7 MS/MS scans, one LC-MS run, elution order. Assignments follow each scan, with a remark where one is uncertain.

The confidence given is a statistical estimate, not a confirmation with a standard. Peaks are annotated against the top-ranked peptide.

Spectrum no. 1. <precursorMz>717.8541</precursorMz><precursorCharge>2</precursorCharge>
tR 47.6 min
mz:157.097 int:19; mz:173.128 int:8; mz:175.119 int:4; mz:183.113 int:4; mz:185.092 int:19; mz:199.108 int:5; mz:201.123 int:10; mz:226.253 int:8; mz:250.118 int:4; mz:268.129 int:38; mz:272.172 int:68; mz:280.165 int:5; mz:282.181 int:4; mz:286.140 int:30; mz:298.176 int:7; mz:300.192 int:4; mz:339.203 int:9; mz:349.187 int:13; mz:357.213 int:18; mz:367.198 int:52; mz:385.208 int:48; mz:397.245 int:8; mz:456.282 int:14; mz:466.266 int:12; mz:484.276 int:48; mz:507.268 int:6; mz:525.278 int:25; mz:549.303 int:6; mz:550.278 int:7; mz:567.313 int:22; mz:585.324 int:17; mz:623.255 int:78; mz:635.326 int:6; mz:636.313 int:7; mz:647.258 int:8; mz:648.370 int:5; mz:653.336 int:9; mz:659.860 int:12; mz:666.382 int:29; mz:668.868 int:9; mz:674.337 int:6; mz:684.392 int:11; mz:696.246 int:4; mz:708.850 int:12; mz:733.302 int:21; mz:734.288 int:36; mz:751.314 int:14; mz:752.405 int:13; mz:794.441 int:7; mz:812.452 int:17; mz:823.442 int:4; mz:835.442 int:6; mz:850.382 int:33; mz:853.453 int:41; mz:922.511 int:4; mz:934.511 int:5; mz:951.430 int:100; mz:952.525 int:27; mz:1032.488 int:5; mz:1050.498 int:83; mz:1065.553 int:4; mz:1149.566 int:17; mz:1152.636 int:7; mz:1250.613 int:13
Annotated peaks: 157.097 a_2 | 173.128 int(TV-CO) | 175.119 y_1 | 183.113 int(TV-H2O) | 185.092 b_2 | 199.108 int(PT) | 201.123 int(TV) | 268.129 b_3-H2O | 272.172 y_2 | 280.165 int(PTV-H2O) | 282.181 int(TVV-H2O) | 286.140 b_3 | 298.176 int(PTV) | 300.192 int(TVV) | 357.213 a_4 | 367.198 b_4-H2O | 385.208 b_4 | 397.245 int(PTVV) | 456.282 a_5 | 466.266 b_5-H2O | 484.276 b_5 | 525.278 y_5-H3PO4 | 567.313 b_6-H2O | 585.324 b_6 | 623.255 y_5 | 653.336 y_6-H3PO4 | 666.382 b_7-H2O | 668.868 parent-H3PO4++ | 674.337 y_12++ | 684.392 b_7 | 708.850 parent-H2O++ | 733.302 y_6-H2O | 734.288 y_6-NH3 | 751.314 y_6 | 752.405 y_7-H3PO4 | 794.441 b_8-H2O | 812.452 b_8 | 850.382 y_7 | 853.453 y_8-H3PO4 | 951.430 y_8 | 952.525 y_9-H3PO4 | 1032.488 y_9-H2O | 1050.498 y_9 | 1065.553 b_11-H3PO4 | 1149.566 y_10 | 1152.636 y_11-H3PO4 | 1250.613 y_11
Sequence: SPTVVTVQPSS(ph)PR
Conf.: strong
Lower-ranked matches: SPTVVTVQPS(ph)SPR, very weak
The peaks do not settle the modification site.

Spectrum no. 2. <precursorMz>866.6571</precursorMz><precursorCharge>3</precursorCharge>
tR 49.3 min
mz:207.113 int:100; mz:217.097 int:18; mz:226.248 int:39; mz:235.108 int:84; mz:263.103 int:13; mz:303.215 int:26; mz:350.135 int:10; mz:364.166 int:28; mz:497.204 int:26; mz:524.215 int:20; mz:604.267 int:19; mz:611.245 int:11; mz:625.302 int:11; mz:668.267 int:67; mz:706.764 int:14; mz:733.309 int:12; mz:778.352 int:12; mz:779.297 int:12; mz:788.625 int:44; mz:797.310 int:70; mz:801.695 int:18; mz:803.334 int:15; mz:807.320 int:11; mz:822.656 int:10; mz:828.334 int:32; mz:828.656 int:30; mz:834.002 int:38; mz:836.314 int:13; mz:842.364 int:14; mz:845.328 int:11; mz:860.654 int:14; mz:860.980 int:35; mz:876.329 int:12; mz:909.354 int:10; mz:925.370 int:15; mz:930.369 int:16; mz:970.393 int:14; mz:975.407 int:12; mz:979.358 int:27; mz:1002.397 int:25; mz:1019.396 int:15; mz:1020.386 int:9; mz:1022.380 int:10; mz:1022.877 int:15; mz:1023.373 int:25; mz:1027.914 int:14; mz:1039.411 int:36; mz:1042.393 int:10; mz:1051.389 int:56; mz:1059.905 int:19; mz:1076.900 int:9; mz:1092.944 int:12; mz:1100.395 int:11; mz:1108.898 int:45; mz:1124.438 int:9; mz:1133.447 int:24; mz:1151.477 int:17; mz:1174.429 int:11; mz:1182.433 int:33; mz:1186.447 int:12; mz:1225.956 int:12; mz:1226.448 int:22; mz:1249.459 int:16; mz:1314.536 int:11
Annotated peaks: 207.113 a_2 | 217.097 b_2-H2O | 235.108 b_2 | 263.103 int(FD) | 303.215 y_2 | 350.135 int(SFD) | 364.166 b_3-H2O | 497.204 b_4 | 778.352 y_7-H3PO4 | 779.297 y_12++ | 788.625 y_20+++ | 834.002 parent-H3PO4+++ | 836.314 y_13++ | 845.328 parent-CH4SO+++ | 860.654 parent-H2O+++ | 860.980 parent-NH3+++ | 876.329 y_7 | 930.369 y_16-H3PO4++ | 979.358 y_16++ | 1002.397 y_18-H3PO4++ | 1022.877 y_17++ | 1023.373 b_10-H2O | 1042.393 y_18-H2O++ | 1051.389 y_18++ | 1059.905 y_19-H3PO4++ | 1076.900 y_19-CH4SO++ | 1100.395 y_19-NH3++ | 1108.898 y_19++ | 1133.447 y_9 | 1182.433 y_20++ | 1186.447 b_11-H2O | 1225.956 y_21++ | 1226.448 b_21++
Sequence: FSFDGSGNDNYM(ox)NQEGSS(ph)M(ox)DRK
Conf.: weak
Lower-ranked matches: FSFDGSGNDNYM(ox)NQEGS(ph)SM(ox)DRK, weak
The peaks do not settle the modification site.

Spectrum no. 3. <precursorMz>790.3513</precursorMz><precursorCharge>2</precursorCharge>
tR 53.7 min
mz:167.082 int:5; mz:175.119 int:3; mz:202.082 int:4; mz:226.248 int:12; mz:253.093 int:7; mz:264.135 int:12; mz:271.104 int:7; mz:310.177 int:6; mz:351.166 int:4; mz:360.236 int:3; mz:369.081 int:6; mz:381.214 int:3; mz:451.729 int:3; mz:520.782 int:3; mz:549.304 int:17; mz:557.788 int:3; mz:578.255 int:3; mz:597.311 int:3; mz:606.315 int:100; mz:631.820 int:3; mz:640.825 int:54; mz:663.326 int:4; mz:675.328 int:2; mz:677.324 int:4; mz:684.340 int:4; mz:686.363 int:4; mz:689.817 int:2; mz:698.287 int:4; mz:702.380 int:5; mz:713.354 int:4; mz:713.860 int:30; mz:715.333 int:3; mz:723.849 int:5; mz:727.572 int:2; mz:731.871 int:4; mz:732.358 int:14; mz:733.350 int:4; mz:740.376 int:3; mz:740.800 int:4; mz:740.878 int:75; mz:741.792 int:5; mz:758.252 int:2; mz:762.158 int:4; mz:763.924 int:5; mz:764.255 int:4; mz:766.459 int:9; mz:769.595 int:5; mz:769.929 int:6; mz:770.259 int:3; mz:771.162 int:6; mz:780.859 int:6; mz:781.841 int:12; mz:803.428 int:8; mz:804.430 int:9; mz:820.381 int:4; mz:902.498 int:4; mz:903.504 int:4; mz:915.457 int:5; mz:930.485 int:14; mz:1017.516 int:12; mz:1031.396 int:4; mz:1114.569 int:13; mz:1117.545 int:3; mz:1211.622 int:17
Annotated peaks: 202.082 b_2 | 271.104 b_3-H3PO4 | 310.177 y_2 | 369.081 b_3 | 381.214 y_3 | 549.304 y_5 | 557.788 y_10++ | 597.311 y_11-H2O++ | 606.315 y_11++ | 640.825 y_12-H3PO4++ | 663.326 int(PPSPFH) | 684.340 y_13-H3PO4++ | 686.363 y_6 | 689.817 y_12++ | 781.841 parent-NH3++ | 930.485 y_8 | 1017.516 y_9 | 1031.396 b_9 | 1114.569 y_10 | 1211.622 y_11
Sequence: NSS(ph)PPSPFHPAAYK
Conf.: very strong

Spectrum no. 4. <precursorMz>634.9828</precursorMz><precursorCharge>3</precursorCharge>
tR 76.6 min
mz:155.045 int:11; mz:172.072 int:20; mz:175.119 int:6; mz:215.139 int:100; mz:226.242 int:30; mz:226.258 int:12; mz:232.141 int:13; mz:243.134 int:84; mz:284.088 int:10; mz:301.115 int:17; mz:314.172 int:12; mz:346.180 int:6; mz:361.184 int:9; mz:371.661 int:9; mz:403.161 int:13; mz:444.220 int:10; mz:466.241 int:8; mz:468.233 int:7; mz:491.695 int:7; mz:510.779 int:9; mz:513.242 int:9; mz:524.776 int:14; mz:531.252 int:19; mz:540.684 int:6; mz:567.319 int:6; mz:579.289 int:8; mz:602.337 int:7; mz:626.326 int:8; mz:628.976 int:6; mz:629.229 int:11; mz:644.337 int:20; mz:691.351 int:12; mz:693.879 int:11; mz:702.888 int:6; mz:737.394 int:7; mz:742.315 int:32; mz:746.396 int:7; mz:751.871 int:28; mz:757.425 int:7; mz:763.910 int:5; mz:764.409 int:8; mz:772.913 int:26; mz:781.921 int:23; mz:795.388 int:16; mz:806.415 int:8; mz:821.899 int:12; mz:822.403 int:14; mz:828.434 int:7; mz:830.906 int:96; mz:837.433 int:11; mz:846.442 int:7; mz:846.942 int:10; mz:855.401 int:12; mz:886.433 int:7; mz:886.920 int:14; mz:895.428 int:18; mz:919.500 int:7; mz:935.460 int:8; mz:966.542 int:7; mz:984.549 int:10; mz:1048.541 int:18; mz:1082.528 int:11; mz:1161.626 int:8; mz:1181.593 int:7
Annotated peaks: 175.119 y_1 | 215.139 a_2 | 232.141 y_2 | 243.134 b_2 | 314.172 b_3 | 361.184 y_3 | 371.661 y_6++ | 444.220 y_4-H3PO4 | 468.233 b_9++ | 524.776 b_10++ | 531.252 y_5-H3PO4 | 628.976 parent-H2O+++ | 629.229 y_5 | 644.337 y_6-H3PO4 | 702.888 y_13-H3PO4++ | 742.315 y_6 | 746.396 y_14-H3PO4++ | 751.871 y_13++ | 757.425 y_7-H3PO4 | 781.921 y_15-H3PO4++ | 795.388 y_14++ | 821.899 y_15-H2O++ | 822.403 y_15-H2O++ iso1 | 830.906 y_15++ | 846.442 y_16-H3PO4++ | 846.942 y_16-H3PO4++ iso1 | 855.401 y_7 | 886.920 y_16-NH3++ | 895.428 y_16++ | 935.460 b_9 | 984.549 y_9-H3PO4 | 1048.541 b_10 | 1082.528 y_9 | 1161.626 b_11 | 1181.593 y_10
Sequence: LEASPSHVNLILST(ph)EGR
Conf.: moderate
Lower-ranked matches: LEASPSHVNLILS(ph)TEGR, very weak
The peaks do not settle the modification site.

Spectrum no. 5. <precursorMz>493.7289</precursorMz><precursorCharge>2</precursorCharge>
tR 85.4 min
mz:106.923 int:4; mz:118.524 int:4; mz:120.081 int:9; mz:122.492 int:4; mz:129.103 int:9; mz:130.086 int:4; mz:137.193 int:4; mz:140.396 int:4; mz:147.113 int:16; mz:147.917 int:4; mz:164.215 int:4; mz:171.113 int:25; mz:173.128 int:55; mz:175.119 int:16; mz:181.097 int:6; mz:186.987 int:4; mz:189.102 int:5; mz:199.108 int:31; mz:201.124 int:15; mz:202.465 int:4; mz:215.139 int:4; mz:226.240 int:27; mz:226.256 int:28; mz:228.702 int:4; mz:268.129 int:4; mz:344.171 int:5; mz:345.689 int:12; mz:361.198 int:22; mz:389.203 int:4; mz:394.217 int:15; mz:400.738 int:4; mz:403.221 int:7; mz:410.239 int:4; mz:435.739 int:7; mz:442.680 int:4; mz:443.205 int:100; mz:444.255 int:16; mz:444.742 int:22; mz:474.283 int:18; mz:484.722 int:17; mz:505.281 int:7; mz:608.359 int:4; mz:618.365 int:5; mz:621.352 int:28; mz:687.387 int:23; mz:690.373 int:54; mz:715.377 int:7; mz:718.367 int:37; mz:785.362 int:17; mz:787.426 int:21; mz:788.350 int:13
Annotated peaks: 120.081 F immonium | 171.113 a_2 | 175.119 y_1 | 181.097 b_2-H2O | 199.108 b_2 | 268.129 b_3-H3PO4 | 344.171 y_2-NH3 | 345.689 y_5-H3PO4++ | 361.198 y_2 | 394.217 y_6-H3PO4++ | 443.205 y_6++ | 444.742 parent-H3PO4++ | 474.283 y_3 | 484.722 parent-H2O++ | 621.352 y_4 | 690.373 y_5-H3PO4 | 787.426 y_6-H3PO4 | 788.350 y_5
Sequence: TPS(ph)FLWR
Conf.: very strong

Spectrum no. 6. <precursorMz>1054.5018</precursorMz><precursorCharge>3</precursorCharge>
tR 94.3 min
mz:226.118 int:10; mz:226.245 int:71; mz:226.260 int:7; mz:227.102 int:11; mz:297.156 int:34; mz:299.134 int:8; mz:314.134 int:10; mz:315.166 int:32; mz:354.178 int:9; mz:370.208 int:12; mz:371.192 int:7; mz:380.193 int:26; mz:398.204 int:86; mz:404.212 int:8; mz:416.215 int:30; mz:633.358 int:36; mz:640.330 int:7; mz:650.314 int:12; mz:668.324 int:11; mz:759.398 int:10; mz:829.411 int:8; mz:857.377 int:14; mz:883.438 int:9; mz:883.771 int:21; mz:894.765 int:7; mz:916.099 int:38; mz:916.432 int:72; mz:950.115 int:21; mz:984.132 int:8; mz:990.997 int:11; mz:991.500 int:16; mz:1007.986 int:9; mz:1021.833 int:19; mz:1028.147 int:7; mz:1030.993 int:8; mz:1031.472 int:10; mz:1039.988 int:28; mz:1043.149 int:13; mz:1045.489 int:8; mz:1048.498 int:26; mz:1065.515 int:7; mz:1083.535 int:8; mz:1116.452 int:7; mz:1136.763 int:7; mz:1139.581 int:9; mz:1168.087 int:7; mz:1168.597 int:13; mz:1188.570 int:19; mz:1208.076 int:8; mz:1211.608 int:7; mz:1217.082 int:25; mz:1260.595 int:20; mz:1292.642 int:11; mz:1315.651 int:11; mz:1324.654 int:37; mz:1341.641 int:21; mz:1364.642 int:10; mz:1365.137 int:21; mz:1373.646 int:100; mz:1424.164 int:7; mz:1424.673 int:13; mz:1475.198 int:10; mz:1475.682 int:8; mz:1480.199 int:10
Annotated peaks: 226.118 int(PQ) | 227.102 int(PE) | 297.156 b_3-H2O | 314.134 int(PES) | 315.166 b_3 | 398.204 b_4-H2O | 416.215 b_4 | 633.358 y_6 | 759.398 y_8-H3PO4 | 857.377 y_8 | 990.997 y_19-H3PO4++ | 991.500 y_19-H3PO4++ iso1 | 1007.986 y_19-CH4SO++ | 1021.833 parent-H3PO4+++ | 1031.472 y_19-NH3++ | 1039.988 y_19++ | 1048.498 parent-H2O+++ | 1065.515 b_11-H2O | 1083.535 b_11 | 1116.452 y_11 | 1139.581 y_22-H3PO4++ | 1168.087 y_23-H3PO4++ | 1168.597 y_23-H3PO4++ iso1 | 1188.570 y_22++ | 1208.076 y_23-H2O++ | 1211.608 y_24-H3PO4++ | 1217.082 y_23++ | 1260.595 y_24++ | 1324.654 y_26-H3PO4++ | 1341.641 y_26-CH4SO++ | 1364.642 y_26-H2O++ | 1365.137 y_26-NH3++ | 1373.646 y_26++ | 1424.164 y_27++ | 1424.673 y_27++ iso1
Sequence: VNTTPESGPSIPQILHM(ox)INGSDGS(ph)PSSSKK
Conf.: strong

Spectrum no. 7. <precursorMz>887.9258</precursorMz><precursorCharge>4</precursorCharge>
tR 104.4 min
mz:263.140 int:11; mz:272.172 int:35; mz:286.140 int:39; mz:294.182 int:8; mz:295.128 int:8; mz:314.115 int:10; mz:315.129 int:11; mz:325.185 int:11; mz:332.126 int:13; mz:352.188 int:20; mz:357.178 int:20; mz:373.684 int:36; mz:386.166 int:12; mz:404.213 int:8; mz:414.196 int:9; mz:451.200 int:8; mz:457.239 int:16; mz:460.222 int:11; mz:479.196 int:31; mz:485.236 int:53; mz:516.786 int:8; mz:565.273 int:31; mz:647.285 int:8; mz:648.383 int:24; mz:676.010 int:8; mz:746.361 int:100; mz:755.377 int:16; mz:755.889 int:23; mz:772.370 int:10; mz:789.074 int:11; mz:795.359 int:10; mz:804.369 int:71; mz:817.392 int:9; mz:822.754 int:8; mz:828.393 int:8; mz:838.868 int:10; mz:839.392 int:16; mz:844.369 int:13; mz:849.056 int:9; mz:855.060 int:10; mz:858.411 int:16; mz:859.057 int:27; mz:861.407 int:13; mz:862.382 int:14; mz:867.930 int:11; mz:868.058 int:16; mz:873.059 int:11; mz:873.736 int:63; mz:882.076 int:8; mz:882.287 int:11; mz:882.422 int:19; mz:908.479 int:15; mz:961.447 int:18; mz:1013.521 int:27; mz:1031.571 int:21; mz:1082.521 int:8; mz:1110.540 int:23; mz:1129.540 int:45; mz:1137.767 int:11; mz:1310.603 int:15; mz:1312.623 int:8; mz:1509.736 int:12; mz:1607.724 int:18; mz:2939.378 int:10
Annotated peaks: 272.172 y_2 | 286.140 b_3 | 314.115 int(PSM(ox)-H2O) | 325.185 int(PIN) | 332.126 int(PSM(ox)) | 357.178 b_4 | 373.684 y_6++ | 414.196 b_5 | 457.239 a_6 | 479.196 int(PSM(ox)F) | 485.236 b_6 | 565.273 y_11++ | 647.285 int(PSM(ox)FPA) | 648.383 y_6-H3PO4 | 746.361 y_6 | 755.377 y_15-H3PO4++ | 772.370 y_15-CH4SO++ | 795.359 y_15-H2O++ | 804.369 y_15++ | 817.392 y_7 | 908.479 b_10 | 961.447 y_9 | 1031.571 y_11-H3PO4 | 1129.540 y_11 | 1509.736 y_15-H3PO4 | 1607.724 y_15
Sequence: DAVAGAPINVTGSASGSNSATIPSM(ox)FPAGSAPPLS(ph)PR
Conf.: strong

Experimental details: Sample source (organism): Arabidopsis thaliana. The digestion used trypsin. Instrument = Q Exactive; fragmentation = HCD.